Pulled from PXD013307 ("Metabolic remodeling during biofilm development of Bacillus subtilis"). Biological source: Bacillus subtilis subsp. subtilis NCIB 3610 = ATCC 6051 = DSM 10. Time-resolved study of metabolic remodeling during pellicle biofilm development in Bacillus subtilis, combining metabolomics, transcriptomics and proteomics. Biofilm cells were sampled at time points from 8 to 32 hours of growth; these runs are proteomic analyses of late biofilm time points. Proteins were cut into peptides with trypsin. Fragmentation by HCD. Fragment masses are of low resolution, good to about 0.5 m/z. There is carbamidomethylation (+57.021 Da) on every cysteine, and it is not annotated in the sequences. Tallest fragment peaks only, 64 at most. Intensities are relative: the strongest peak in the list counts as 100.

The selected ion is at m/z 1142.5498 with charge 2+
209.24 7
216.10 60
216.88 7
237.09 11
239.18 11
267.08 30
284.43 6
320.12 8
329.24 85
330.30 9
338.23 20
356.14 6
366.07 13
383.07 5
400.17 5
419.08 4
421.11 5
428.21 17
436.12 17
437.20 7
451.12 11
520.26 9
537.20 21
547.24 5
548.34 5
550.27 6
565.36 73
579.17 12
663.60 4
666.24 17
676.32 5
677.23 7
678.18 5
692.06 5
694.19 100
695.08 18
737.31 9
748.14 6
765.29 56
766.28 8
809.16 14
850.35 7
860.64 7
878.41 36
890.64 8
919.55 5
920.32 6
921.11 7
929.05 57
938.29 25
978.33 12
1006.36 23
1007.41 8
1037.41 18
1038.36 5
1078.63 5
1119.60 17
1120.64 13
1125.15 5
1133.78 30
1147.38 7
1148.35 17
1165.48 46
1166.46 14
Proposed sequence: TNLVHEAIQIQVEDEETCR
Confidence in the match: 99%
Alternatives: none close
Modified residues: only the fixed ones; Intensity explained: 76%; Bonds covered: 13 of 18; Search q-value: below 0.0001; From protein: Methylthioribose-1-phosphate isomerase (mtnA, O31662); Protein positions: 122-140; Protein's organism: Bacillus subtilis; Neutral mass: 2283.085 Da
Matched peaks:
209.24 7 unassigned
216.10 60 b2
216.88 7 unassigned
237.09 11 unassigned
239.18 11 unassigned
267.08 30 unassigned
284.43 6 unassigned
320.12 8 unassigned
329.24 85 b3
330.30 9 unassigned
338.23 20 unassigned
356.14 6 unassigned
366.07 13 unassigned
383.07 5 unassigned
400.17 5 a4
419.08 4 y3-NH3
421.11 5 unassigned
428.21 17 b4
436.12 17 y3
437.20 7 unassigned
451.12 11 unassigned
520.26 9 unassigned
537.20 21 a5
547.24 5 unassigned
548.34 5 unassigned
550.27 6 unassigned
565.36 73 b5
579.17 12 unassigned
663.60 4 unassigned
666.24 17 a6
676.32 5 unassigned
677.23 7 unassigned
678.18 5 unassigned
692.06 5 unassigned
694.19 100 y5
695.08 18 y5 13C
737.31 9 a7
748.14 6 unassigned
765.29 56 b7
766.28 8 b7 13C
809.16 14 y6
850.35 7 a8
860.64 7 unassigned
878.41 36 b8
890.64 8 unassigned
919.55 5 unassigned
920.32 6 y7-H2O
921.11 7 unassigned
929.05 57 y15^2+
938.29 25 y7
978.33 12 y16^2+
1006.36 23 b9
1007.41 8 b9 13C
1037.41 18 y8
1038.36 5 y8 13C
1078.63 5 unassigned
1119.60 17 b10
1120.64 13 b10 13C
1125.15 5 unassigned
1133.78 30 parent-H2O^2+
1147.38 7 y9-H2O
1148.35 17 y9-NH3
1165.48 46 y9
1166.46 14 y9 13C